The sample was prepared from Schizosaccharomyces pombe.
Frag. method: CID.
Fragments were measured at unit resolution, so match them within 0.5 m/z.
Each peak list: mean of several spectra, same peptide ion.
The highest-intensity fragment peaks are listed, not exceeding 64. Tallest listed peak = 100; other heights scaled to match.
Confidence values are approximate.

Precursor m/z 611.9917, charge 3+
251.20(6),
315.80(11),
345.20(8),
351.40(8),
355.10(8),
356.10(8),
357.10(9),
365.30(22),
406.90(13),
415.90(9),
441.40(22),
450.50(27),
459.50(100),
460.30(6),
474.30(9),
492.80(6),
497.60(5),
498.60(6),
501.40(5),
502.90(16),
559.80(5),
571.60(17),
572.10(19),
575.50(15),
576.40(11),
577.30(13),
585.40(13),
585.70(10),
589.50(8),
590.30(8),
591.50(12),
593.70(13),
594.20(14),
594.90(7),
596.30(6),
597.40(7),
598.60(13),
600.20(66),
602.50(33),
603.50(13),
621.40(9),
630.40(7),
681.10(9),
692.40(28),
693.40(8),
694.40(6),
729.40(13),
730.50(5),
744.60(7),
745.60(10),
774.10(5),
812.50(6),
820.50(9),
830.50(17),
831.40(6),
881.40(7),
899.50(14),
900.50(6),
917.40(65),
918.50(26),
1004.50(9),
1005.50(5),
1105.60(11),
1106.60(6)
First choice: HLIHEVTSPQAFEGLR 0.99
Modified residues: none
Calculated monoisotopic mass: 1832.9533 Da
Explained intensity: 55%
Bonds covered: 10 of 15
Protein match: 3-isopropylmalate dehydratase (leu2, O14289)
Location: 36-51
Protein's organism: Schizosaccharomyces pombe
Fragment matches: 345.20 is y3, 474.30 is y4, 621.40 is y5, 692.40 is y6, 820.50 is y7, 1004.50 is y9, 502.90 is y9++, 1105.60 is y10, 602.50 is y11++, 501.40 is b4, 630.40 is b5, 315.80 is b5++, 729.40 is b6, 365.30 is b6++, 415.90 is b7++, 572.10 is b10++, 681.10 is b12++, 745.60 is b13++, 774.10 is b14++, 812.50 is b7-H2O, 450.50 is b8-H2O++ or y8-H2O++, 459.50 is y8++ or b8++, 830.50 is b7 or b15++, 899.50 is b8-H2O or y8-H2O, 917.40 is y8 or b8, 693.40 is y6 isotope, 730.50 is b6 isotope, 1005.50 is y9 isotope, 1106.60 is y10 isotope